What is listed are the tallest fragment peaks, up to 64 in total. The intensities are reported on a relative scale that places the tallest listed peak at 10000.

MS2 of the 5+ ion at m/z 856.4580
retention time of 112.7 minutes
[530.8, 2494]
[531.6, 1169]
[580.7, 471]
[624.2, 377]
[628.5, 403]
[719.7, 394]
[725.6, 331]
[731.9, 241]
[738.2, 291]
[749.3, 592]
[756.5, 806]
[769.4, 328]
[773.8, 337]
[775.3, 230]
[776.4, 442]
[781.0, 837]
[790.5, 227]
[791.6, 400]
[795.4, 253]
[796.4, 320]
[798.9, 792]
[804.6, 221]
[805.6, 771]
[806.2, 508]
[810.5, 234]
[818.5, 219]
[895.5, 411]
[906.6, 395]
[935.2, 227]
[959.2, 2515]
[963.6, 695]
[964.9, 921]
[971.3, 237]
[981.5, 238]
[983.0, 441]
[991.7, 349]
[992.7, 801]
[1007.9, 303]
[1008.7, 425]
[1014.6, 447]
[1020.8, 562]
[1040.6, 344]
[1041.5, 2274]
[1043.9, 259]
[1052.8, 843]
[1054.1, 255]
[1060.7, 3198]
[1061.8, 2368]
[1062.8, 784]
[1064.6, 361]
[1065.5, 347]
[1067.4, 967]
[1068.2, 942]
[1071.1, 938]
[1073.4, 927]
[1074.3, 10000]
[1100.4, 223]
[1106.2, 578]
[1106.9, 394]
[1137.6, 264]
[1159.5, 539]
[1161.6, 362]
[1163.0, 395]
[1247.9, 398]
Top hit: TKDAESTM(+15.99)TVGTYLAQRLVEIGIKNHFVVPGDYNLRLL
Confidence in the match: 0.90
Competing matches: none found
PTMs: oxidation on M8 | Molecular formula: C191H309N51O58S | Monoisotopic mass: 4277.2518 Da | Share of listed intensity explained: 28% | Cleavages seen: 10 of 37 | Stretches of unproven order: T1-T9, T12-V19, E20-V28, N34-L38
Explained peaks: 530.8: y9^2, 628.5: y5, 791.6: y6, 906.6: y7, 963.6: y8, 981.5: b9, 1041.5: b19^2, 1060.7: y9, 1061.8: y9 iso1, 1067.4: y28^3, 1137.6: b11, 1159.5: y10

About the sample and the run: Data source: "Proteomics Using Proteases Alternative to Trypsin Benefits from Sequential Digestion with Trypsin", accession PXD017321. Species sampled: Schizosaccharomyces pombe OY26. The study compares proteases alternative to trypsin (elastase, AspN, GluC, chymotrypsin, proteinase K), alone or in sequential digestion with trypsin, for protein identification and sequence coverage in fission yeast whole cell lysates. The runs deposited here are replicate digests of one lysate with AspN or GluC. Recorded for this sample: strain: oy26; material: whole cell lysate; extract: in-gel digest with AspN. Digest: Asp-N. Precursors were fragmented using CID; instrument: LTQ Orbitrap Elite. Fragments were measured at unit resolution, so match them within 0.5 m/z.